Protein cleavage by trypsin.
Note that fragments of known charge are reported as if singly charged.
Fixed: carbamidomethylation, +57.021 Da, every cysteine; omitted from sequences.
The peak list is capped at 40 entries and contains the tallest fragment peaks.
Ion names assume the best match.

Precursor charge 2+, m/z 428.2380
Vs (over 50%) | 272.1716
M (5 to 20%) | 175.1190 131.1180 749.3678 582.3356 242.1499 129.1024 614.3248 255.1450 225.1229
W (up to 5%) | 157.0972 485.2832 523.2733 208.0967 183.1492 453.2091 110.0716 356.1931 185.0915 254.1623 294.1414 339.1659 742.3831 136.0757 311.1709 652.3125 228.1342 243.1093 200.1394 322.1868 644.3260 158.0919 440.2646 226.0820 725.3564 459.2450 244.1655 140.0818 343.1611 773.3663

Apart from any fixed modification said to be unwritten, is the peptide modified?
No reportable modification.

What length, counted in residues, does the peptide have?
Peptide length = 7 residues.

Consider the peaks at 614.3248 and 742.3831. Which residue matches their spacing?
The match is glutamine (Q): gap 128.0583, residue mass 128.0586.

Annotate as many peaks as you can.
158.09 (y1-NH3+) | 175.12 (y1+) | 200.14 (int NI-CO) | 225.12 (b2-NH3+) | 228.13 (int NI) | 242.15 (b2+) | 243.11 (int QN) | 254.16 (y2-H2O+) | 255.15 (y2-NH3+) | 272.17 (y2+) | 339.17 (b3-NH3+) | 343.16 (int NID) | 356.19 (b3+) | 614.32 (y5+) | 725.36 (y6-NH3+) | 742.38 (y6+)

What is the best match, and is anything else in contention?
1. LQNIDPR	good

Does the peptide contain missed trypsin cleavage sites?
No, none.